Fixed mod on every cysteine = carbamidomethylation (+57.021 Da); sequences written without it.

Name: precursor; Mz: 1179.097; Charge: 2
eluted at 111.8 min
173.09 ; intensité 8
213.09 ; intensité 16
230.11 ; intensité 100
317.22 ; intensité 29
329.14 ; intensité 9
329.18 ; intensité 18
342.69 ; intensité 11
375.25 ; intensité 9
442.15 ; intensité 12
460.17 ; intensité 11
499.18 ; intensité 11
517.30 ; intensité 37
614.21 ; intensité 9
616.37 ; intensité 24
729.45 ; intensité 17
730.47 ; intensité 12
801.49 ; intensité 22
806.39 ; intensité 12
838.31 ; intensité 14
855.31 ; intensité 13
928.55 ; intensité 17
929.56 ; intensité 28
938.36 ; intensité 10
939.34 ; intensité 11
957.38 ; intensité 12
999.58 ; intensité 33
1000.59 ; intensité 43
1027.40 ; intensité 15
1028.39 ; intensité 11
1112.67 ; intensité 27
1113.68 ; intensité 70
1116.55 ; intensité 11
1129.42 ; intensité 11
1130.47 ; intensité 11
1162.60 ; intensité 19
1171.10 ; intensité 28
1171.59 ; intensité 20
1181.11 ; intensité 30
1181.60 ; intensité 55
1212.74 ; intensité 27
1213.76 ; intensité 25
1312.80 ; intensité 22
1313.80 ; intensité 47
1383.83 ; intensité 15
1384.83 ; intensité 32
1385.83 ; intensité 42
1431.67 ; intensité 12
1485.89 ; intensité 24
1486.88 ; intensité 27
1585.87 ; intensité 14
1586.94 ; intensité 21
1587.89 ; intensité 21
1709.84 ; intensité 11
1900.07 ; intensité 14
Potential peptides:
  TGDDAGD[-18.0106]GTTTATVLAQAIVAEGLK: less likely, 30%
  TGDDAGDGTT[-18.0106]TATVLAQAIVAEGLK: less likely, 15%
  TGDDAGDGT[-18.0106]TTATVLAQAIVAEGLK: less likely, 15%
  TGDDAGDGTTT[-18.0106]ATVLAQAIVAEGLK: less likely, 5%
Positional isomers that this scan does not fully resolve.
Neutral mass: 2356.179 Da
Assignments for the first candidate: 317.22 -> y3 +GLK; 517.30 -> y5 +AE; 616.37 -> y6 +V; 729.45 -> y7 +I; 928.55 -> y9 +QA; 999.58 -> y10 +A; 1112.67 -> y11 +L; 1312.80 -> y13 +TV; 1383.83 -> y14 +A; 460.17 -> b5; 614.21 -> b7 +GD[-18.0106]; 442.15 -> b5-H2O; 499.18 -> b6-H2O; 855.31 -> b10-H2O; 1027.40 -> b12-H2O

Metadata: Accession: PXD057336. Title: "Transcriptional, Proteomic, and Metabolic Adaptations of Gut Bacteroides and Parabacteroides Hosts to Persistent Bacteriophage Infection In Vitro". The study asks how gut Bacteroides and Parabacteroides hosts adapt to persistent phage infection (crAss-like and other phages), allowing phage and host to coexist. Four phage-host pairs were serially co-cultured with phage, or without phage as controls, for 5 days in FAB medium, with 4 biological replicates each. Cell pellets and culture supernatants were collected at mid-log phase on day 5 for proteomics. Proteins were cut into peptides with trypsin. Fragment spectra were generated by HCD and measured on Orbitrap Exploris 480.